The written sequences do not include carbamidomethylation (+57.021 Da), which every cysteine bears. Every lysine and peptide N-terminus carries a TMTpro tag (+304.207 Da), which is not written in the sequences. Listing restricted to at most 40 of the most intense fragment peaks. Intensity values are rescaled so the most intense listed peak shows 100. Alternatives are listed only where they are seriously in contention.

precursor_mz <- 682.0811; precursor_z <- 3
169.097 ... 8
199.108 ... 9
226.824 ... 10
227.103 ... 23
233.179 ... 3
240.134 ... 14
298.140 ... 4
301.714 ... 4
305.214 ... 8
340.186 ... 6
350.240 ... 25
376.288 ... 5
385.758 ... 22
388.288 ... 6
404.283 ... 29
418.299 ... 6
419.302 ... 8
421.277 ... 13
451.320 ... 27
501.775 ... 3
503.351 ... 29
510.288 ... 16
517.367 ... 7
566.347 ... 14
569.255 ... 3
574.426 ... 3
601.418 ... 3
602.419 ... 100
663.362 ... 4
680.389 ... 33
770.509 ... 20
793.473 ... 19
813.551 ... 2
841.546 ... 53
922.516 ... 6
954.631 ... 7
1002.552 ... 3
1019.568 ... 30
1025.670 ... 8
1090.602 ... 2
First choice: VVVPAAIAPEINDK
Chance of being right: 99%
Competing matches: n/a
Formula: C81[13C]14H160N18[15N]4O26; Precursor mass error: -0.5 ppm; Matched intensity: 82%; Bonds covered: 12 of 13; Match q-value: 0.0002
Ion assignments: 451.320 -> y1, 566.347 -> y2, 680.389 -> y3, 793.473 -> y4, 922.516 -> y5, 1019.568 -> y6, 510.288 -> y6²⁺, 1090.602 -> y7, 404.283 -> b1, 503.351 -> b2, 602.419 -> b3, 770.509 -> b5, 841.546 -> b6, 954.631 -> b7, 1025.670 -> b8, 663.362 -> y3-NH3, 501.775 -> y6-NH3²⁺, 376.288 -> a1, 574.426 -> a3, 813.551 -> a6, 169.097 -> int PA, 199.108 -> int PE-CO, 227.103 -> int PE, 240.134 -> int PAA, 298.140 -> int APE, 340.186 -> int PEI, 569.255 -> int PEIND, 305.214 -> cleaved tag

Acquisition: The proteins underwent trypsin digestion. Recorded on Orbitrap Fusion Lumos.